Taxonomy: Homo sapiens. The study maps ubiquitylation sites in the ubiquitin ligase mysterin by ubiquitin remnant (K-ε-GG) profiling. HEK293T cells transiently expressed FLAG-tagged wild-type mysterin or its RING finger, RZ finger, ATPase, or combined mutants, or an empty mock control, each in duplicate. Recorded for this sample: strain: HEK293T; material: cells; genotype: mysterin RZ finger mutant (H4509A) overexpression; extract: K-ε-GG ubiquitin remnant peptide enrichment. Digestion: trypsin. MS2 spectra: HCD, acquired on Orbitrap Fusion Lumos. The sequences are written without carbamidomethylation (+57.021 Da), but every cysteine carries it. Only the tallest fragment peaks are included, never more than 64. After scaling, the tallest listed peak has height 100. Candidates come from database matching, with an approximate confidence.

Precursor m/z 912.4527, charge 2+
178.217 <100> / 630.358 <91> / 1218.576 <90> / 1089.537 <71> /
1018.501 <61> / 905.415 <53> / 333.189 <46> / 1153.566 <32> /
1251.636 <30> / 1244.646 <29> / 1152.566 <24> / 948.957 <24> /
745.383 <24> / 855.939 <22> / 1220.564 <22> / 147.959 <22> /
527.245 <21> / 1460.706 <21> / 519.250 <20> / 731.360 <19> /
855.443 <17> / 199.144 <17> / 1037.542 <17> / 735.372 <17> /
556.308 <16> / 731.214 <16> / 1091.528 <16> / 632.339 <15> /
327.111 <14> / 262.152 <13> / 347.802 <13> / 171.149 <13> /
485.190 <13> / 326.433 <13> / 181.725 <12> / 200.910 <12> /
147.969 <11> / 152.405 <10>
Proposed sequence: YSLK(+114.04)EALCDPTVASR
ID confidence: very strong, 99%
Modifications: a diglycine remnant of ubiquitin on K4; Calculated monoisotopic mass: 1822.8883 Da; Mass error: +1.4 ppm; Bonds covered: 9 of 14; Taxon: Homo sapiens; Order not shown by the fragments: Y1-L3, P10-V12, S14-R15
Fragment assignments:
178.217 <100> "n/a" / 630.358 <91> "y6" / 1218.576 <90> "y11" / 1089.537 <71> "y10" /
1018.501 <61> "y9" / 905.415 <53> "y8" / 333.189 <46> "y3" / 1153.566 <32> "n/a" /
1251.636 <30> "n/a" / 1244.646 <29> "n/a" / 1152.566 <24> "n/a" / 948.957 <24> "n/a" /
745.383 <24> "y7" / 855.939 <22> "n/a" / 1220.564 <22> "n/a" / 147.959 <22> "n/a" /
527.245 <21> "n/a" / 1460.706 <21> "y12" / 519.250 <20> "n/a" / 731.360 <19> "n/a" /
855.443 <17> "n/a" / 199.144 <17> "n/a" / 1037.542 <17> "n/a" / 735.372 <17> "b5" /
556.308 <16> "internal-LK(+114.04)EA" / 731.214 <16> "n/a" / 1091.528 <16> "n/a" / 632.339 <15> "n/a" /
327.111 <14> "n/a" / 262.152 <13> "y2" / 347.802 <13> "n/a" / 171.149 <13> "n/a" /
485.190 <13> "n/a" / 326.433 <13> "n/a" / 181.725 <12> "n/a" / 200.910 <12> "n/a" /
147.969 <11> "n/a" / 152.405 <10> "n/a"